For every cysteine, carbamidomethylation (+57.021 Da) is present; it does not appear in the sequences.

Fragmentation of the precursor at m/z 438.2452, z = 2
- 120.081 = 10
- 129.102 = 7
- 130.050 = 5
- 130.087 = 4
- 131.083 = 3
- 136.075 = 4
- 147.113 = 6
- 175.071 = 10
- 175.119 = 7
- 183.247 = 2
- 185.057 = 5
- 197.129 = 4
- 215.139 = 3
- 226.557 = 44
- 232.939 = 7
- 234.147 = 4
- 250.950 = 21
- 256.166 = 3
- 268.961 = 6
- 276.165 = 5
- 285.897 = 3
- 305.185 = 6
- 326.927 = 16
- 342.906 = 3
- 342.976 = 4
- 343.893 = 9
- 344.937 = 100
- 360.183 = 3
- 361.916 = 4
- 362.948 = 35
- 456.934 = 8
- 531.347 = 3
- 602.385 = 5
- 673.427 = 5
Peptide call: DSAALLASK
Confidence: 0.90
Molecular formula: C37H66N10O14
Error: -0.2 ppm
Annotated peaks: a2 = 175.071, y1-H2O = 129.102, y1 = 147.113, y3 = 305.185, b2-H2O = 185.057, y6 = 602.385, y7 = 673.427, y2 = 234.147, y1-NH3 = 130.087, y5 = 531.347

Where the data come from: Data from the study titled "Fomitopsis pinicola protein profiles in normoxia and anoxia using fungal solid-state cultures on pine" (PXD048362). Source species: Fomitopsis pinicola. Proteins were digested with trypsin. Instrument: Orbitrap Exploris 480.